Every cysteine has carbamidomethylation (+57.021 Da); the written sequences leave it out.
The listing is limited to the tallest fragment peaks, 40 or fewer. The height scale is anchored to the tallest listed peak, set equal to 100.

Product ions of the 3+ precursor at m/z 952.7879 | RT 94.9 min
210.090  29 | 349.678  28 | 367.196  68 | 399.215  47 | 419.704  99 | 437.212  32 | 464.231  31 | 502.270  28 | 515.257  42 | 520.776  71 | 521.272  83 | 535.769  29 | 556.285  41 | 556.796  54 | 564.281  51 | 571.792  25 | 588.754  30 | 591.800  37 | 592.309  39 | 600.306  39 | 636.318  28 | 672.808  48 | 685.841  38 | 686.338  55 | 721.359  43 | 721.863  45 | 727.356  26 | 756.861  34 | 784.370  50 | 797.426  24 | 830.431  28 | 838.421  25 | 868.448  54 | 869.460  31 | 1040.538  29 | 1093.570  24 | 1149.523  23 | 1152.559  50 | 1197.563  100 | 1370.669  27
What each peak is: 367.196 is y3; 727.356 is y6; 784.370 is y7; 672.808 is y12 2+; 1040.538 is b13; 1370.669 is b17; 437.212 is b6-H2O; 838.421 is b11-H2O; 1093.570 is b14-H2O
Sequences that fit:
  TAAPGGGSVSAAIAAMGAALGCMVGQMTYGK | 0.60
  something else | 0.40
Observed mass: 2855.342 Da

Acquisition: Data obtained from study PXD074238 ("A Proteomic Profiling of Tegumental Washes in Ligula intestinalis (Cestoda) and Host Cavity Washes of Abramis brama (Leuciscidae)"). The study characterises the host–parasite interface between Ligula intestinalis plerocercoids and their fish host, the common bream. Proteomes of tegumental washes from the parasite surface and of body cavity washes from infected and uninfected bream were compared, with each sample run in duplicate. The sample: extract: PBS wash with protease inhibitors. Digested with trypsin. Source instrument: timsTOF Pro.